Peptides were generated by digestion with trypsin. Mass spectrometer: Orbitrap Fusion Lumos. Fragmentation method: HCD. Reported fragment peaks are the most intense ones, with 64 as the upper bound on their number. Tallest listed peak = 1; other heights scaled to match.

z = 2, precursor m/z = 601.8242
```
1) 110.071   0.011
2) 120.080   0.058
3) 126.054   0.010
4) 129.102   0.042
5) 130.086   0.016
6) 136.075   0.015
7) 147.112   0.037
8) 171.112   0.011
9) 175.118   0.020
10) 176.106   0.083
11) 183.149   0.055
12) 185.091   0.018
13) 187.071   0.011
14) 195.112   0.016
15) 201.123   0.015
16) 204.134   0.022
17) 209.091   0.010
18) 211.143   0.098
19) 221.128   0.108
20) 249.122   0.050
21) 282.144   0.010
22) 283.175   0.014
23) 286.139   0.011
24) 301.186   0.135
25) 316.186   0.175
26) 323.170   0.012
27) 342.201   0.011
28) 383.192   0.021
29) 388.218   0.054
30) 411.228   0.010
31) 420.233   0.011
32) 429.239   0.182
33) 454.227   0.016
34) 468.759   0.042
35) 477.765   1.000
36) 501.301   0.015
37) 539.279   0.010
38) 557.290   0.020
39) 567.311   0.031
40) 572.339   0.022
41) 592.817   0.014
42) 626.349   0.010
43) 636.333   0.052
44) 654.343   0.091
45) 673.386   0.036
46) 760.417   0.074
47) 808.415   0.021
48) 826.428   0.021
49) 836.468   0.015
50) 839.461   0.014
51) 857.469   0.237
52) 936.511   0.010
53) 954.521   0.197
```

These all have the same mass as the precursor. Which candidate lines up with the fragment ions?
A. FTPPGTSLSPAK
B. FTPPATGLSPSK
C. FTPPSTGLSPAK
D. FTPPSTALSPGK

D, peptide FTPPSTALSPGK.

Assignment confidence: 99%
Ion assignments:
120.08 imm F
129.10 y1-H2O
130.09 y1-NH3
147.11 y1
185.09 PS internal
195.11 PP internal
201.12 LS internal
204.13 y2
221.13 a2
249.12 b2
282.14 PPS internal
283.18 y3-H2O
286.14 PST internal
301.19 y3
383.19 TPPS internal
388.22 y4
420.23 y9-H2O(2+)
429.24 y9(2+)
454.23 PPSTA internal
468.76 y10-H2O(2+)
477.77 y10(2+)
501.30 y5
557.29 PSTALS internal
567.31 PPSTAL internal
572.34 y6
592.82 prec-H2O(2+)
673.39 y7
760.42 y8
839.46 y9-H2O
857.47 y9
936.51 y10-H2O
954.52 y10